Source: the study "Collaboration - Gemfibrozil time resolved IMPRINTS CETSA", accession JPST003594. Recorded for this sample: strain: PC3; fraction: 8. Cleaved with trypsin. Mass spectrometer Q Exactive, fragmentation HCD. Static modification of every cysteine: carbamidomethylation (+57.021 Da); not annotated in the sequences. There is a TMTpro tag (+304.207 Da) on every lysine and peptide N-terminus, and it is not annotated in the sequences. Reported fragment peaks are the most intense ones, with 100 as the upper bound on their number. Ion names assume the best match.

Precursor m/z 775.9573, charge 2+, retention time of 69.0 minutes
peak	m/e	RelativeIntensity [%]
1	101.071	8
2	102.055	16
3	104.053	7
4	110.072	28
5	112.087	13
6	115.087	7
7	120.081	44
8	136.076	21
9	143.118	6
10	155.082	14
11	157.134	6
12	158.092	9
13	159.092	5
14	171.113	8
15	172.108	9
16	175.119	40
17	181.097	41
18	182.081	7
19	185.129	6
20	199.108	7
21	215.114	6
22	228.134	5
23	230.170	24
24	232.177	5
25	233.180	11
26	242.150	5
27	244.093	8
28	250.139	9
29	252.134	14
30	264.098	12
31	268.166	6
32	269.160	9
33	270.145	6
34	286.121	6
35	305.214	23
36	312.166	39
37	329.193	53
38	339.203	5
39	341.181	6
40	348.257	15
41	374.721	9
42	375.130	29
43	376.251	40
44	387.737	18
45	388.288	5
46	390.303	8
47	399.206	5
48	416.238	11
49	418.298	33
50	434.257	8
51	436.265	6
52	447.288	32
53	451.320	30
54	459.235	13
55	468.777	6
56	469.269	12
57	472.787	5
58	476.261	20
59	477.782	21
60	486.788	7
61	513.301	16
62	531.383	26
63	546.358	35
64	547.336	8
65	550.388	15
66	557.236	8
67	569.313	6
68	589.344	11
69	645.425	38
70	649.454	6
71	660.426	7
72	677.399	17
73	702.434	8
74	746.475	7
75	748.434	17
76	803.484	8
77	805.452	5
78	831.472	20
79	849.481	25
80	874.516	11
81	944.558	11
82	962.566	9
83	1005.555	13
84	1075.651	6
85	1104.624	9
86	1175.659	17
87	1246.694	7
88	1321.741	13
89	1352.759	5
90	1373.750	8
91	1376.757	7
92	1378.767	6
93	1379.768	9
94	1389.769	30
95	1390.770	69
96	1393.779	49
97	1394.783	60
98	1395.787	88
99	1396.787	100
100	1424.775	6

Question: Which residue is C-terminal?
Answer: Arginine, written R.

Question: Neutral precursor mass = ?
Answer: Take the m/z, subtract 1.00728, multiply what remains by 2, and you get 1549.900 Da.

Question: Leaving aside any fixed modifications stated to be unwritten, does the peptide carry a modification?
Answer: None.

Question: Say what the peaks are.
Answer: y1 = 175.12, y3 = 329.19, y4 = 476.26, y5 = 589.34, y6 = 702.43, y7 = 803.48, y8 = 874.52, y9 = 1005.56, y10 = 1104.62, y11 = 1175.66, b1 = 376.25, b2 = 447.29, b3 = 546.36, b4 = 677.40, b5 = 748.43, b6 = 849.48, b7 = 962.57, b8 = 1075.65, y1-NH3 = 158.09, y2-NH3 = 215.11, y3-NH3 = 312.17, y4-NH3 = 459.24, b6-H2O = 831.47, b7-H2O = 944.56, a1 = 348.26, imm. M = 104.05, imm. R-NH3 = 112.09, imm. F = 120.08, tag ion = 305.21

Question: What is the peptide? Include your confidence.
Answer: AAVMATLLFPGR
Estimated probability: 0.99

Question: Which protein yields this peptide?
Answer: Methylthioribulose-1-phosphate dehydratase (APIP, Q96GX9), residues 120 to 131.

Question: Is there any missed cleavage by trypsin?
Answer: Missed sites: 0.

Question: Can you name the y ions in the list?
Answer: y1, y3, y4, y5, y6, y7, y8, y9, y10 and y11.

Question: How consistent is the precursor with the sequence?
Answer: Theoretical m/z = 775.9560, thus error = +1.6 ppm.